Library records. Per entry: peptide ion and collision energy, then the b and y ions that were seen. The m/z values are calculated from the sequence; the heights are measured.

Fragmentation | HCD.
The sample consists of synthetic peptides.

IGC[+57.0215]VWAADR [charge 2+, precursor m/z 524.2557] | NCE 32
171.113 17 b2
175.119 50 y1
290.146 3 y2
309.653 2 y5^2
331.143 41 b3
359.188 8 y6^2
361.183 12 y3
432.220 38 y4
439.203 8 y7^2
618.299 100 y5
687.328 2 b6
877.398 18 y7
934.420 72 y8

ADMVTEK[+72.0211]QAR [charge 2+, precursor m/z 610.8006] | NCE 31
175.119 13 y1
187.071 13 b2
246.156 10 y2
318.112 35 b3
374.215 10 y3
402.714 4 y6^2
417.180 6 b4
424.197 1 b7^2
452.248 2 y7^2
517.769 2 y8^2
518.228 1 b5
574.331 19 y4
647.271 1 b6
703.373 25 y5
804.421 100 y6
847.387 1 b7
903.489 31 y7
1034.530 8 y8
1046.482 1 b9
1149.557 2 y9

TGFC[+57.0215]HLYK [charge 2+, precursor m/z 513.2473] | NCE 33
147.113 98 y1
159.076 47 b2
306.145 9 b3
310.176 65 y2
360.679 16 y5^2
423.260 29 y3
434.213 25 y6^2
462.723 48 y7^2
560.319 27 y4
603.234 28 b5
716.318 39 b6
720.350 100 y5
867.418 49 y6
879.382 8 b7
924.440 61 y7

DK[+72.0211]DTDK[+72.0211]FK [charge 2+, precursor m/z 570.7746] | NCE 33
147.113 13 y1
294.181 19 y2
316.150 27 b2
431.177 9 b3
494.297 18 y3
513.261 5 y7^2
532.225 14 b4
609.324 12 y4
647.252 1 b5
710.372 36 y5
825.399 100 y6
994.436 1 b7
1025.515 1 y7

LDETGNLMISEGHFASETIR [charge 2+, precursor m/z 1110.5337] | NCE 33
175.119 18 y1
229.118 9 b2
288.203 5 y2
358.161 6 b3
389.251 10 y3
459.209 3 b4
518.293 3 y4
605.325 12 y5
630.273 13 b6
673.839 8 y12^2
676.362 22 y6
739.359 5 y13^2
743.357 14 b7
795.901 3 y14^2
823.431 17 y7
852.922 3 y15^2
874.398 2 b8
881.433 5 y16^2
931.957 3 y17^2
960.490 14 y8
987.482 3 b9
1017.511 37 y9
1146.554 26 y10
1233.586 100 y11
1346.670 61 y12
1397.637 4 b13
1477.710 57 y13
1590.794 19 y14
1615.742 3 b15
1704.837 4 y15
1761.859 5 y16

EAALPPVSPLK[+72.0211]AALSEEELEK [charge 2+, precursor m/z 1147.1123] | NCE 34
147.113 10 y1
201.087 42 b2
272.124 72 b3
276.155 14 y2
385.208 8 b4
389.239 13 y3
482.261 3 b5
518.282 11 y4
647.325 9 y5
678.382 4 b7
764.909 4 y13^2
765.414 7 b8
776.367 7 y6
808.425 2 y14^2
863.399 21 y7
906.485 3 y16^2
955.012 100 y17^2
976.483 10 y8
1011.554 3 y18^2
1047.520 17 y9
1118.558 23 y10
1318.674 12 y11
1431.758 4 y12
1528.810 31 y13
1615.843 22 y14
1714.911 4 y15
1811.964 10 y16
1909.016 22 y17

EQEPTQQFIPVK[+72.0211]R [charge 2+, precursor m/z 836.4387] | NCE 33
175.119 10 y1
258.108 8 b2
375.235 5 y2
387.151 2 b3
474.303 2 y3
571.356 100 y4
643.367 7 y10^2
684.440 21 y5
713.310 3 b6
831.509 33 y6
959.567 28 y7
988.437 1 b8
1087.626 10 y8
1101.521 1 b9
1188.674 7 y9
1285.726 45 y10
1414.769 8 y11

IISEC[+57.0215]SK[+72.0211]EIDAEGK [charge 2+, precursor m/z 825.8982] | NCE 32
147.113 18 y1
204.134 60 y2
227.175 100 b2
314.207 28 b3
333.177 18 y3
404.214 33 y4
443.250 8 b4
481.245 2 y8^2
519.241 78 y5
524.761 4 y9^2
632.325 29 y6
659.813 1 b11^2
669.298 2 y11^2
761.368 43 y7
769.356 1 y13^2
961.484 22 y8
1048.516 56 y9
1247.582 2 b10

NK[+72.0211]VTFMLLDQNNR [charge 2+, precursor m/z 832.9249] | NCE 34
175.119 21 y1
289.162 3 y2
315.166 100 b2
403.205 4 y3
414.235 24 b3
515.282 4 b4
531.263 39 y4
646.290 22 y5
759.374 26 y6
872.458 31 y7
1003.499 30 y8
1150.567 31 y9
1251.615 88 y10
1350.683 52 y11

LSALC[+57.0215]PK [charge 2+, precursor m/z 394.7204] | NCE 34
147.113 48 y1
201.123 41 b2
244.166 100 y2
272.160 15 b3
338.178 4 y6^2
404.196 51 y3
517.280 11 y4
588.317 27 y5
675.349 54 y6

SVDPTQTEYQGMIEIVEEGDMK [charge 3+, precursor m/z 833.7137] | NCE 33
147.113 31 y1
187.108 30 b2
197.094 4 y3^2
278.153 52 y2
302.135 20 b3
393.180 13 y3
450.202 53 y4
579.244 58 y5
628.294 13 b6
708.287 67 y6
729.341 11 b7
807.355 97 y7
858.384 15 b8
920.439 69 y8
1021.447 13 b9
1049.482 100 y9
1149.506 8 b10
1162.566 53 y10
1206.527 39 b11
1337.568 10 b12
1350.628 30 y12

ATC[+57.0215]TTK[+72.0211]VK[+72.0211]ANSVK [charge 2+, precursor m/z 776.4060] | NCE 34
147.113 20 y1
173.092 20 b2
246.181 10 y2
333.213 19 y3
447.256 30 y4
509.301 5 y8^2
518.293 55 y5
718.409 100 y6
817.478 96 y7
1017.594 58 y8
1118.642 73 y9
1219.689 62 y10